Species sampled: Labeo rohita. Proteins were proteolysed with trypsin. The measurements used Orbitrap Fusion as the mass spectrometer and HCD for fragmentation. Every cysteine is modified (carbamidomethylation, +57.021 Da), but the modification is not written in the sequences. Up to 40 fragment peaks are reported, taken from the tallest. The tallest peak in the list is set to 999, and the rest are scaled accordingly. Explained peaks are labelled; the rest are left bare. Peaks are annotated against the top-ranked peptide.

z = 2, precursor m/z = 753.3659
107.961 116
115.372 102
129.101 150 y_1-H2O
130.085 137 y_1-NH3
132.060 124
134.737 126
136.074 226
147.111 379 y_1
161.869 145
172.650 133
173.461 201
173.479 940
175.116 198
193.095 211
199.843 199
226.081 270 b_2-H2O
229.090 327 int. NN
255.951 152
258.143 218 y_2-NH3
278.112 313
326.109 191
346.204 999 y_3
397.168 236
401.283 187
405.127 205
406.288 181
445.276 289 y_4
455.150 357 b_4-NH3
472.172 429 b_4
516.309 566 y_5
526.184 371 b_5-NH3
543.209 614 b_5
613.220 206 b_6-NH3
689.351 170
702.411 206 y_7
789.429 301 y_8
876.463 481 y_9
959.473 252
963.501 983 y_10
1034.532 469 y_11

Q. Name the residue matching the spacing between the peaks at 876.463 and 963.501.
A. Gap of 87.038 observed, consistent with residue mass 87.032 for serine (S).

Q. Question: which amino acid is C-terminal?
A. It is lysine (K).

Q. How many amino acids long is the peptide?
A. Residue count: 15.

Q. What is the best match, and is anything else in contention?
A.
* [+42.0106]-SNNNASSSSVAVAQK	99%